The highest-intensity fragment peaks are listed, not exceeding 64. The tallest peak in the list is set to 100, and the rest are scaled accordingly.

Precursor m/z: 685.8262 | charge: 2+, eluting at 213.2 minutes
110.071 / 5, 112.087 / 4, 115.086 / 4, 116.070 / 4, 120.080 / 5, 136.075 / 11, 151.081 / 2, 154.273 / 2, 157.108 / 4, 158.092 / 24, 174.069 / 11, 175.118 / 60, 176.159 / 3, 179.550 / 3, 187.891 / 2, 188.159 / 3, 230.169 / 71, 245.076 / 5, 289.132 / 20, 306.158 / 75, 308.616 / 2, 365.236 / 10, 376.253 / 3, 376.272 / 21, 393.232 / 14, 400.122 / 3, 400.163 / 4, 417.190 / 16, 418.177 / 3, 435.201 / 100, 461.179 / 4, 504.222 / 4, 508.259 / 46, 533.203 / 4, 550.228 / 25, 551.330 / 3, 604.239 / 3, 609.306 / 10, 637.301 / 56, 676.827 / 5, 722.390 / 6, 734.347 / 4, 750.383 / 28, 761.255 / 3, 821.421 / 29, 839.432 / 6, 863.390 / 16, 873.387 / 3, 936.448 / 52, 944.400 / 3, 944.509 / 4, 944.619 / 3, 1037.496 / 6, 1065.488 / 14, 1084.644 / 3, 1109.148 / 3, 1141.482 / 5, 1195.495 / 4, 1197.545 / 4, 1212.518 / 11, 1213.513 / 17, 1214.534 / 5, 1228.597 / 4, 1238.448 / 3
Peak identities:
| m/z | ion |
|---|---|
| 175.12 | y1 +R |
| 306.16 | y2 +M |
| 435.20 | y3 +E |
| 550.23 | y4 +N[Deamidated] |
| 734.35 | y6 +IA |
| 863.39 | y7 +E |
| 393.23 | b1 +[TMT6plex]-Y |
| 508.26 | b2 +D |
| 637.30 | b3 +E |
| 750.38 | b4 +I |
| 821.42 | b5 +A |
| 936.45 | b6 +N[Deamidated] |
| 1065.49 | b7 +E |
| 157.11 | y1-H2O |
| 158.09 | y1-NH3 |
| 289.13 | y2-NH3 |
| 417.19 | y3-H2O |
| 418.18 | y3-NH3 |
| 533.20 | y4-NH3 |
| 604.24 | y5-NH3 |
| 365.24 | a1 |
| 609.31 | a3 |
| 722.39 | a4 |
| 1037.50 | a7 |
| 245.08 | internal DE |
| 112.09 | imm R-NH3 |
| 136.08 | imm Y |
| 230.17 | tag ion |
Call: [TMT6plex]-YDEIAN[Deamidated]EMR
Posterior probability: 99%
Next best: n/a
Formula: C55[13C]4H92N13[15N]O21S | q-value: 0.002

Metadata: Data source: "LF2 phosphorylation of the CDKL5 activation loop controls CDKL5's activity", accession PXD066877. Source organism: Chlamydomonas reinhardtii. The study asks how the kinase CDKL5 (LF5) is activated by LF2 and how its loss changes cilia in Chlamydomonas. Purified flagella from wild type and lf5 mutant cells, along with CDKL5 mutant and rescued strains, were compared by TMT-labelled proteomics and phosphoproteomics. Each run holds a TMT mix of several strains. Sample conditions: method: TMT 6-plex, Q Exactive Plus. Proteins were proteolysed with trypsin. Fragmentation mode: HCD.